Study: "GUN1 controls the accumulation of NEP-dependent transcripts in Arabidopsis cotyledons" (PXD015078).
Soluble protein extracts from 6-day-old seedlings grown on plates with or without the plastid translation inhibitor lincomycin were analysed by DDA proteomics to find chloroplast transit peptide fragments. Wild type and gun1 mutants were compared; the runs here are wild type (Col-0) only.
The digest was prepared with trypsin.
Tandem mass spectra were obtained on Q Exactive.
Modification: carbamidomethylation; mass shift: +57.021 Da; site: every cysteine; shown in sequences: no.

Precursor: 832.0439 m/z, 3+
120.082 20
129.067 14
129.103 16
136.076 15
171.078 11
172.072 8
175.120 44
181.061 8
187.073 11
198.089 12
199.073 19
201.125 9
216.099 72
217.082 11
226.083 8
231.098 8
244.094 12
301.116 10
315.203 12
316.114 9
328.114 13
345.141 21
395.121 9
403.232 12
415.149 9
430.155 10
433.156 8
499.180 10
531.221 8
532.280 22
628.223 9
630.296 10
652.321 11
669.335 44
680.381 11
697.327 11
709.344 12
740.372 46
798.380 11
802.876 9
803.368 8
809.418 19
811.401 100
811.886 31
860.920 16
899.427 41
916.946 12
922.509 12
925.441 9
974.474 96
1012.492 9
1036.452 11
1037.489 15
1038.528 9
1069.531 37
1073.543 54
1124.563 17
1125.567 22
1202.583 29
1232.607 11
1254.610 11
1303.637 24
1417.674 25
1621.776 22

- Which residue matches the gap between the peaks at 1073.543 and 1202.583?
  The gap is 129.040, which matches glutamate (E), residue mass 129.043.

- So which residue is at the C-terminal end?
  Arginine [R].

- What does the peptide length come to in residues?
  22 amino acid residues.

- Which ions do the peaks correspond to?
  * 175.120 = y1 +R
* 403.232 = y3 +ID
* 532.280 = y4 +E
* 669.335 = y5 +H
* 740.372 = y6 +A
* 811.401 = y7 +A
* 974.474 = y8 +Y
* 1073.543 = y9 +V
* 1202.583 = y10 +E
* 1303.637 = y11 +T
* 652.321 = y11²⁺
* 1417.674 = y12 +N
* 709.344 = y12²⁺
* 1621.776 = y14 +GF
* 860.920 = y15²⁺ +V
* 925.441 = y16²⁺ +E
* 216.099 = b2 +TN
* 345.141 = b3 +E
* 802.876 = y14-NH3²⁺
* 198.089 = b2-H2O
* 199.073 = b2-NH3
* 328.114 = b3-NH3
* 499.180 = b5-NH3
* 628.223 = b6-NH3
* 172.072 = int. NG
* 187.073 = int. GE
* 226.083 = int. NE-H2O
* 231.098 = int. TE
* 244.094 = int. NE
* 301.116 = int. ENG
* 316.114 = int. GEE
* 120.082 = immonium F
* 136.076 = immonium Y

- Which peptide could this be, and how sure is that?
  1. TNENGEEVGFNTEVYAAHEIDR: confident, 99%

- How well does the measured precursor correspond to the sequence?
  The calculated value is m/z 832.0421, and the resulting error is +2.2 ppm.

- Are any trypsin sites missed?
  None present.

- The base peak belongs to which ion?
  Identity of m/z 811.401: y7 - the last 7 residues (AAHEIDR), charge 1+.